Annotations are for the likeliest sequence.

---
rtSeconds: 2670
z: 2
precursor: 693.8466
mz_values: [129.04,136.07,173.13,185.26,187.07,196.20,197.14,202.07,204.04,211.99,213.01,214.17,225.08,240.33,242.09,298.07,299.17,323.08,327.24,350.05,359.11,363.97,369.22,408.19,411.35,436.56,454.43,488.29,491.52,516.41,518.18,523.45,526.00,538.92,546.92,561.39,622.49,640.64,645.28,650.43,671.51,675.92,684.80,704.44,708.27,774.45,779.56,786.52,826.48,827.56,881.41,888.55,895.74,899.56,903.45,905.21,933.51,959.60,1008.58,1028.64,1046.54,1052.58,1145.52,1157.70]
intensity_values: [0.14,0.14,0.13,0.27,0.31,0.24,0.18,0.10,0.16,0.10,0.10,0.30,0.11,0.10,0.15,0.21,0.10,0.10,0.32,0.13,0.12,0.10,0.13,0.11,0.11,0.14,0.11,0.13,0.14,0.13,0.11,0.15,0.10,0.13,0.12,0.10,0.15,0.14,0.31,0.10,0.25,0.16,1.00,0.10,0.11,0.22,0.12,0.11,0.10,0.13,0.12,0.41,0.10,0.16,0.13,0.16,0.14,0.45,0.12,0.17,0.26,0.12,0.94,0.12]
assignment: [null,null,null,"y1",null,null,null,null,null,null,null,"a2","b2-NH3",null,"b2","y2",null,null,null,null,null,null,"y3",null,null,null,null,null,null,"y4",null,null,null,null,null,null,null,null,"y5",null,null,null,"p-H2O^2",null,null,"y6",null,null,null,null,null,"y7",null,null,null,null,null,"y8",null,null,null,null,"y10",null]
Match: QLGEANEEFALR[Label:13C(6)15N(4)] (prob. 0.99)
Modifications: a heavy SILAC label on R12; Chemical formula: C53[13C]6H93N13[15N]4O21; Calculated monoisotopic mass: 1385.6815 Da; Observed mass: 1385.679 Da; Order taken from the database: Q1-L2, G3-E4

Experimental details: The sample analysed here came from Homo sapiens. The study maps the human mitochondrial TOM complex interactome and identifies TRABD as a new interactor. In this dataset, HEK293 cells were treated with TRABD siRNA or non-targeting siRNA, SILAC labelled, and lysates were mixed to measure the effect of TRABD knockdown on the cellular proteome, in four biological replicates with a label switch. Conditions of this sample: strain: HEK293 Flp-In T-REx; material: whole cell lysate; medium: SILAC DMEM high glucose with 10% dialyzed FBS; time: 72 h after siRNA transfection; silac mix: TRABD siRNA versus non-targeting siRNA. The peptides come from proteins digested with trypsin. These are HCD spectra acquired on Orbitrap Ascend. Fragment tolerance: 0.5 m/z.